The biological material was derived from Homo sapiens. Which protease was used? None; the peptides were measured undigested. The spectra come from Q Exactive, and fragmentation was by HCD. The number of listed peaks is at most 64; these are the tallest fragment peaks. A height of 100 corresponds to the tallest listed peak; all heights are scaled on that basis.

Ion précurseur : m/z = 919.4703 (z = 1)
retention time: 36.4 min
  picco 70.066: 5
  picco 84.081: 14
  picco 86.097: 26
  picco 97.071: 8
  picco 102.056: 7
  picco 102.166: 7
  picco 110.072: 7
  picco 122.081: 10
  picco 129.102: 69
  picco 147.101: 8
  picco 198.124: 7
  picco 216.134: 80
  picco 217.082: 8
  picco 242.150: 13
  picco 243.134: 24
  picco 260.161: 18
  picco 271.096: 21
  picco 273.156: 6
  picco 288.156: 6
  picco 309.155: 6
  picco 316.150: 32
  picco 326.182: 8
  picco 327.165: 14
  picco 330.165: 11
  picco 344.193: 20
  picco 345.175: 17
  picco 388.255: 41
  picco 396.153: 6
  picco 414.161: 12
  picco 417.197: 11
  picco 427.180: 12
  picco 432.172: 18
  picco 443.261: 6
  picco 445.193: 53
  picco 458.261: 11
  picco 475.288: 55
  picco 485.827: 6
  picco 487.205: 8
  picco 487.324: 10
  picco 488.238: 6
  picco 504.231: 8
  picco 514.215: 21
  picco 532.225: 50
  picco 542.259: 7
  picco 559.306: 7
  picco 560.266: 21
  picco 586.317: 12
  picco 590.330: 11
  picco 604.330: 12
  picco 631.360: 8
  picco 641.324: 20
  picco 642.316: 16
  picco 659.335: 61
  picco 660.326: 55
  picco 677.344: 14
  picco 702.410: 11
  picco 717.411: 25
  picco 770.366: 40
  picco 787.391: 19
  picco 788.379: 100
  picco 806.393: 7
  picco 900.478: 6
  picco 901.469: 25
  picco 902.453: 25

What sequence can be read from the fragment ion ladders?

Charge 1+ and m/z 919.4703 put the neutral mass of the precursor at 918.463 Da.

For the y series, read from the C-terminus and start from water plus a proton (19.018):
y2 260.161: +241.143 = a gap, perhaps L/I + Q
y3 388.255: +128.094 = K
y4 475.288: +87.033 = S
y5 604.330: +129.042 = E
y6 717.411: +113.081 = L/I
MH+ - last y ion: 202.06 = a gap, perhaps A + M, or C + V, or D + S

b ions read from the N-terminal end; the starting point is a proton (1.007):
b? 316.150: +315.143 = unidentified residues
b? 445.193: +129.043 = E
b? 532.225: +87.032 = S
b? 660.326: +128.101 = K
b? 788.379: +128.053 = Q
Subtracting water and the last b ion from MH+: 113.08 = L/I

What the steps support is {202.06}LESKQL; they leave the rest open. L is written for L/I.

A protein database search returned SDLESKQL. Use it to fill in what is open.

- SD: calculated 202.059, observed 202.06
Whole peptide: calculated 918.466 Da, measured 918.463.

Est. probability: 0.99
Assignments: [(260.161, "y2"), (388.255, "y3"), (475.288, "y4"), (604.330, "y5"), (717.411, "y6"), (316.150, "b3"), (445.193, "b4"), (532.225, "b5"), (660.326, "b6"), (788.379, "b7"), (242.150, "y2-H2O"), (458.261, "y4-NH3"), (586.317, "y5-H2O"), (427.180, "b4-H2O"), (514.215, "b5-H2O"), (770.366, "b7-H2O"), (288.156, "a3"), (417.197, "a4"), (504.231, "a5"), (901.469, "parent-H2O"), (902.453, "parent-NH3"), (198.124, "internal SK-H2O"), (216.134, "internal SK"), (217.082, "internal ES"), (243.134, "internal LE"), (326.182, "internal SKQ-H2O"), (327.165, "internal ESK-H2O"), (330.165, "internal LES"), (344.193, "internal SKQ"), (345.175, "internal ESK"), (84.081, "immonium K-NH3"), (86.097, "immonium L/I"), (102.056, "immonium E")]